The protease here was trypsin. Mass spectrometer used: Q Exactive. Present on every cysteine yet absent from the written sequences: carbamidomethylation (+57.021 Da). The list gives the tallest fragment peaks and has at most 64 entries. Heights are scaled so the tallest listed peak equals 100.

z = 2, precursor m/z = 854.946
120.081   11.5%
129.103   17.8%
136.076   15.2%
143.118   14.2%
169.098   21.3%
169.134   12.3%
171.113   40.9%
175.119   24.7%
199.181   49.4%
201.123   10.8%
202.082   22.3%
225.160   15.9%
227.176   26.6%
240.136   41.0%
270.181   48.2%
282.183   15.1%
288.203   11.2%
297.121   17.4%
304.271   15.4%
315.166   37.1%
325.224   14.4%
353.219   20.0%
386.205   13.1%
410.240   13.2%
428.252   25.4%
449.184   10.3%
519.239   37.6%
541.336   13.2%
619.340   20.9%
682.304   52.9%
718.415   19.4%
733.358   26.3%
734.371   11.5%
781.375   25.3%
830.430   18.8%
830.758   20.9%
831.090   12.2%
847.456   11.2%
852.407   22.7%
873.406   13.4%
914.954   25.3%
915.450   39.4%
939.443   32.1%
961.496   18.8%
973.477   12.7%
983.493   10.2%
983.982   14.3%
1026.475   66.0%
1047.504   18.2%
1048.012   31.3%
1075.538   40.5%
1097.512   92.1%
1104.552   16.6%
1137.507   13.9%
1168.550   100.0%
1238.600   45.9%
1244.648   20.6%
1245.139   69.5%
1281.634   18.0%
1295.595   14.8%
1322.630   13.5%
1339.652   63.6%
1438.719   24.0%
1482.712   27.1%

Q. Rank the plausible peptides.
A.
1. LISNLAASSAVYGGEEK [high, 99%]

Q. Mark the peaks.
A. y1-H2O = 129.10, imm Y = 136.08, a2 = 199.18, b2 = 227.18, internal ISN = 315.17, internal SNLA = 386.21, b4-H2O = 410.24, b4 = 428.25, y5 = 519.24, b5 = 541.34, y6 = 682.30, y7 = 781.38, y8 = 852.41, y9 = 939.44, y10 = 1026.48, y11 = 1097.51, y12 = 1168.55, y13 = 1281.63, y15 = 1482.71